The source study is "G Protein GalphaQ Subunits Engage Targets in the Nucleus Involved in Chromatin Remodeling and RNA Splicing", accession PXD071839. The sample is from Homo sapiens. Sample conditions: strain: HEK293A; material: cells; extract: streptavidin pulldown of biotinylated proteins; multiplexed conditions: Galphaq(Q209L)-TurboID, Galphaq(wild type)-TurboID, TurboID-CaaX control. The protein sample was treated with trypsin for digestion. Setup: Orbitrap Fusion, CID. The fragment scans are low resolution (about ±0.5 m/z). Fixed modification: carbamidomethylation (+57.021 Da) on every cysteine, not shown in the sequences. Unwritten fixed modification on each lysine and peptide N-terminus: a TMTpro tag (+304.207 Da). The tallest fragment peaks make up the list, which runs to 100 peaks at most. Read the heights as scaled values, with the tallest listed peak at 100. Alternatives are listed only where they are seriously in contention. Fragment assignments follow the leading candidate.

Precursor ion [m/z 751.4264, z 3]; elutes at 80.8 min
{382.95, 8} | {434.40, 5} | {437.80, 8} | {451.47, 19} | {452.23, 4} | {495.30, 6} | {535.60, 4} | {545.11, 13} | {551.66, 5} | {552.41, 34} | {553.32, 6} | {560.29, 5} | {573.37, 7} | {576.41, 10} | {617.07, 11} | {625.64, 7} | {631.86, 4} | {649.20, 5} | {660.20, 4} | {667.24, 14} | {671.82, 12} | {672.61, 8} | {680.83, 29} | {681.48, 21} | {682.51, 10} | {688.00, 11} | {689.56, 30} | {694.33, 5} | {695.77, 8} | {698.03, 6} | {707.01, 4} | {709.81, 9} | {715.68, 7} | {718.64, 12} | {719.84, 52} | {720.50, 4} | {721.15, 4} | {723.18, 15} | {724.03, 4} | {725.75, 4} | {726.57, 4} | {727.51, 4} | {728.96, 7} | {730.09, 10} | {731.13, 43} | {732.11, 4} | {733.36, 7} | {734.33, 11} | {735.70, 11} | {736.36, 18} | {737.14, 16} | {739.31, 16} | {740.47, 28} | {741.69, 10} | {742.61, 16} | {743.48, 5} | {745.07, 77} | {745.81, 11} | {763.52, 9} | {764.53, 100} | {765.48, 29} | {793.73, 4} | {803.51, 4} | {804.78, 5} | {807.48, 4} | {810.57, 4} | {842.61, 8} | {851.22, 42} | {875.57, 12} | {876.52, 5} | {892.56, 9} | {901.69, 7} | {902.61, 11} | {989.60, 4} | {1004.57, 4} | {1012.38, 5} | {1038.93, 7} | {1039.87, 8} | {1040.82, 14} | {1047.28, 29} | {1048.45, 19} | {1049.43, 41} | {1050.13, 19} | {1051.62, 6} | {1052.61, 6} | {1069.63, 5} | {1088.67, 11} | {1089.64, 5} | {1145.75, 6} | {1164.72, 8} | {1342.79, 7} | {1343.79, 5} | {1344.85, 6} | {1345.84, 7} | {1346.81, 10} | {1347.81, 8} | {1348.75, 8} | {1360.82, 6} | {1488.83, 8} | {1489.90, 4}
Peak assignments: 764.53: y4, 745.07: b11++, 851.22: b13++, 552.41: y2, 689.56: b3, 765.48: y4 isotope, 680.83: b10++, 451.47: y1, 545.11: b7++, 875.57: y5-NH3, 745.81: precursor-H2O+++, 1088.67: b7, 902.61: b5, 617.07: b9++, 576.41: b2, 892.56: y5, 382.95: y4++, 1488.83: b11, 1164.72: y8, 901.69: b14++, 573.37: b8++, 1360.82: b10, 553.32: y2 isotope, 1145.75: b8, 1089.64: b7 isotope, 876.52: y5-NH3 isotope, 434.40: y1-NH3, 725.75: y11++, 989.60: b6, 793.73: b12++, 803.51: b4, 1489.90: b11 isotope
Suggested sequence: RDINVSVGSQQPDTK
How sure: 0.99
Chemical formula: C83[13C]14H164N24[15N]4O32
Calculated mass: 2251.2418 Da
Precursor error: +6.9 ppm
Matched intensity: 43%
From protein: Lipopolysaccharide-responsive and beige-like anchor protein (LRBA, P50851)
Order taken from the database: R1-D2